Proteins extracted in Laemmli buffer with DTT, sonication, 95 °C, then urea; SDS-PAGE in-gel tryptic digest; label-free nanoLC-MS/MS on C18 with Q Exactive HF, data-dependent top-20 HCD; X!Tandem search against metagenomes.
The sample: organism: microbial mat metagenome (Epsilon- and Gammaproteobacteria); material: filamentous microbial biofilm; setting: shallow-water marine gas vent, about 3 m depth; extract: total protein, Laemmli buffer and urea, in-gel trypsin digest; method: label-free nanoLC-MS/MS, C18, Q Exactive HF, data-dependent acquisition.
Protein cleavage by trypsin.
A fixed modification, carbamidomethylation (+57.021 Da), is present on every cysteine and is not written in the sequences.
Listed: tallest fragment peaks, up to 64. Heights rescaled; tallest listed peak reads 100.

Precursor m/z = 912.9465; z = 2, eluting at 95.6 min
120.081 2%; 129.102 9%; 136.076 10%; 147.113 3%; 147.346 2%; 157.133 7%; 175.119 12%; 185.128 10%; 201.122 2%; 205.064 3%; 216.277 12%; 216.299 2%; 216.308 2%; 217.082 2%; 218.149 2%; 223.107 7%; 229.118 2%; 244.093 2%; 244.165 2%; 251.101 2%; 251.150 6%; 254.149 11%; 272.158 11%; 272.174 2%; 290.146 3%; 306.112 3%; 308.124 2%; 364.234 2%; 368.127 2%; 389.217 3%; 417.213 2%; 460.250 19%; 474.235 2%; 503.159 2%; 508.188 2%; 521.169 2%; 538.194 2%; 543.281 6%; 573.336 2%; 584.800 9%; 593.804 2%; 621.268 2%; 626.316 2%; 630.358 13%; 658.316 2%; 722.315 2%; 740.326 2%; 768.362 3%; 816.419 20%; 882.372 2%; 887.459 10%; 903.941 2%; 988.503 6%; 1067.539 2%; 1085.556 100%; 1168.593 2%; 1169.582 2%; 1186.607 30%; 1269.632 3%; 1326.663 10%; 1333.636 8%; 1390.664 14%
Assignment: ALSYGM(ox)TPTAGEGIGIDR
Estimated confidence: 0.99
PTMs: oxidation on M6
Formula: C77H125N21O28S
Precursor mass error: +3.3 ppm
Share of listed intensity explained: 86%
Backbone bonds with an ion: 14 of 17
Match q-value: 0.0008
Order not shown by the fragments: A1-L2, G11-E12, G15-I16
Assigned peaks: {"y11": 1085.556, "y12": 1186.607, "y8": 816.419, "y4": 460.250, "y14": 1390.664, "y6": 630.358, "y1": 175.119, "b3": 272.158, "b3-H2O": 254.149, "b2": 185.128, "y14-CH4SO": 1326.663, "immonium Y": 136.076, "y9": 887.459, "y12-H2O 2+": 584.800, "y13": 1333.636, "int(SY-CO)": 223.107, "a2": 157.133, "y10": 988.503, "y11 2+": 543.281, "int(GM(ox)T)": 306.112, "y13-CH4SO": 1269.632, "y2": 290.146, "y15-H2O 2+": 768.362, "int(GM(ox))": 205.064, "b7-H2O": 722.315, "y13-H2O 2+": 658.316, "y12 2+": 593.804, "y12-H2O": 1168.593, "y11-H2O": 1067.539, "int(ID)": 229.118, "int(LS)": 201.122, "p-H2O 2+": 903.941, "b5-H2O": 474.235, "int(GEG)": 244.093, "y12-NH3": 1169.582, "int(YGM(ox))": 368.127, "y5": 573.336, "b6-H2O": 621.268, "b7": 740.326, "b4-H2O": 417.213, "a3": 244.165, "int(SYG)": 308.124, "int(SY)": 251.101}